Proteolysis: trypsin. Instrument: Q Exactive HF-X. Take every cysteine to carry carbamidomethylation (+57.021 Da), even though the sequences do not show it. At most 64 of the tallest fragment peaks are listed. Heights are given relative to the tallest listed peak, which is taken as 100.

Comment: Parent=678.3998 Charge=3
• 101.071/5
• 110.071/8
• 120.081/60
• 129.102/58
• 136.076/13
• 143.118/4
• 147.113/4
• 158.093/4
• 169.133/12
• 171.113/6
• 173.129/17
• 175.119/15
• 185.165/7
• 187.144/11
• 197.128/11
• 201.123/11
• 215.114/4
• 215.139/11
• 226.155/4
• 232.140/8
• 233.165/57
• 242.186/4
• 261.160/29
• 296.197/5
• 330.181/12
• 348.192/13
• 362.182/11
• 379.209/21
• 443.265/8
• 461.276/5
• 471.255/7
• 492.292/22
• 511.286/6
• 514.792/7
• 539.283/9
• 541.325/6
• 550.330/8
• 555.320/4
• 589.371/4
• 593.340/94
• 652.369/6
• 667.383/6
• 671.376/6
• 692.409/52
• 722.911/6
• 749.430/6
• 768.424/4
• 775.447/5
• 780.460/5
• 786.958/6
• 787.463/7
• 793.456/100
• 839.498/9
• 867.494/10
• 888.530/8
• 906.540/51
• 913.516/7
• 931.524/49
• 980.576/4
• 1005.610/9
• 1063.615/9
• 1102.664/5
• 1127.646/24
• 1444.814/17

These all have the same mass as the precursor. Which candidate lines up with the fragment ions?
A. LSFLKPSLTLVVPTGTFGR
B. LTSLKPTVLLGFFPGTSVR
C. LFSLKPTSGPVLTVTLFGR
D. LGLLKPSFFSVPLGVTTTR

Candidate C. Count the b and y ions that match: 10 for A, 2 for B, 21 for C and 2 for D.

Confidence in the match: 99%
Fragment assignments:
mz,ion
120.081,F immonium
158.093,y1-NH3
169.133,PV-CO internal
173.129,SL-CO internal
175.119,y1
187.144,LT-CO internal
197.128,PV internal
201.123,SL internal
215.114,y2-NH3
215.139,LT internal
226.155,KP internal
232.140,y2
233.165,a2
242.186,LK internal
261.160,b2
330.181,b3-H2O
348.192,b3
362.182,y3-NH3
379.209,y3
443.265,b4-H2O
461.276,b4
492.292,y4
514.792,b10^2+
539.283,PTSGPV internal
555.320,b11-H2O^2+
589.371,b5
593.340,y5
692.409,y6
722.911,y14^2+
775.447,y7-H2O
786.958,y15^2+
787.463,b7
793.456,y7
888.530,y8-H2O
906.540,y8
913.516,b9-H2O
931.524,b9
1005.610,y9
1102.664,y10
1127.646,b11
1444.814,y14